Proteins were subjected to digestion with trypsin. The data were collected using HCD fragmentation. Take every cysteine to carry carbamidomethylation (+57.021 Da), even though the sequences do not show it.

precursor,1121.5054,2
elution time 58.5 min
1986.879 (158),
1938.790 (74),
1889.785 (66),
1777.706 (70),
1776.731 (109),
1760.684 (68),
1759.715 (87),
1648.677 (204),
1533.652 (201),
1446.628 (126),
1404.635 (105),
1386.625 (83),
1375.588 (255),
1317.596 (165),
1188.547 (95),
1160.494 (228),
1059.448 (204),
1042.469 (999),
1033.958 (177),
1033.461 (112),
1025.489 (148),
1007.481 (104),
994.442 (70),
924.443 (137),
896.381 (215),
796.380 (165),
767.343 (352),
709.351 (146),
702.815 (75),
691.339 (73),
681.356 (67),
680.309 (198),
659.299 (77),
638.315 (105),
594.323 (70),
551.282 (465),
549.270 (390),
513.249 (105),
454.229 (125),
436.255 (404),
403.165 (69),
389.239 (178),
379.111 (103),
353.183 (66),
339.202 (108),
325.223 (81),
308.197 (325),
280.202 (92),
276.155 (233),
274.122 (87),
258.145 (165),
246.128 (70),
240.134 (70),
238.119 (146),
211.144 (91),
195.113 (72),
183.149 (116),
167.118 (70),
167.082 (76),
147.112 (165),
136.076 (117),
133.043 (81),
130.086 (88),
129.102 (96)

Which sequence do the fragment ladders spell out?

Neutral mass 2240.996 Da (precursor m/z 1121.5054, 2+).

Take water plus a proton (19.018) as the start and read the y series from the C-terminus:
y1 147.112: +128.094 = K
y2 276.155: +129.043 = E
y3 389.239: +113.084 = L/I
y4 549.270: +160.031 = C(+57.02)
y5 680.309: +131.039 = M
y6 767.343: +87.034 = S
y7 896.381: +129.038 = E
y8 1059.448: +163.067 = Y
y9 1160.494: +101.046 = T
y11 1375.588: +215.094 = a gap that may be N + T, or Q + S (this step gives no order)
y12 1446.628: +71.040 = A
y13 1533.652: +87.024 = S
y14 1648.677: +115.025 = D
y15 1776.731: +128.054 = Q
y17 1986.879: +210.148 = a gap that may be L/I + P (this step gives no order)
Delta mass, final y ion to intact peptide (MH+): 255.12 = a stretch that the mass alone does not identify

Reading from the N-terminal end, the b series starts at a proton (1.007):
b? 353.183: +352.176 = a stretch that the mass alone does not identify
b? 594.323: +241.140 = a gap that may be L/I + Q (this step gives no order)
b? 709.351: +115.028 = D
b? 796.380: +87.029 = S

Joining the ladders at b 353.183 and y 1986.879: 97.05 = P
Joining the ladders at b 353.183 and y 1776.731: 113.10 = L/I

The steps fix [255.12]PLQDSA[215.094]TYESMCLEK, where a mass stands for residues that they leave open. L stands for leucine or isoleucine, which have the same mass.

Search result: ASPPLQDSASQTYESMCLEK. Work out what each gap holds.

255.12 Da is ASP, whose residues add up to 255.122.
215.094 Da is SQ, whose residues add up to 215.091.
The whole peptide comes to 2240.993 Da, against 2240.996 measured.

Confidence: secure
Fragment assignments:
y1-18	129.102
y1-17	130.086
imm(C(cam))	133.043
imm(Y)	136.076
y1	147.112
PP-28 internal	167.118
PL-28 internal	183.149
PP internal	195.113
PL internal	211.144
b3-18	238.119
CL-28 internal	246.128
y2-18	258.145
CL internal	274.122
y2	276.155
PPL internal	308.197
PLQ internal	339.202
b4	353.183
SMC internal	379.111
y3	389.239
CLE internal	403.165
PPLQ internal	436.255
PLQD internal	454.229
y4	549.270
PPLQD internal	551.282
b6	594.323
PPLQDS internal	638.315
y5	680.309
a7	681.356
b7-18	691.339
b7	709.351
y6	767.343
b8	796.380
y7	896.381
y18-18^2+	1033.461
y18-17^2+	1033.958
y18^2+	1042.469
y8	1059.448
y9	1160.494
y11	1375.588
y12	1446.628
y13	1533.652
y14	1648.677
y15-17	1759.715
y15	1776.731
y17	1986.879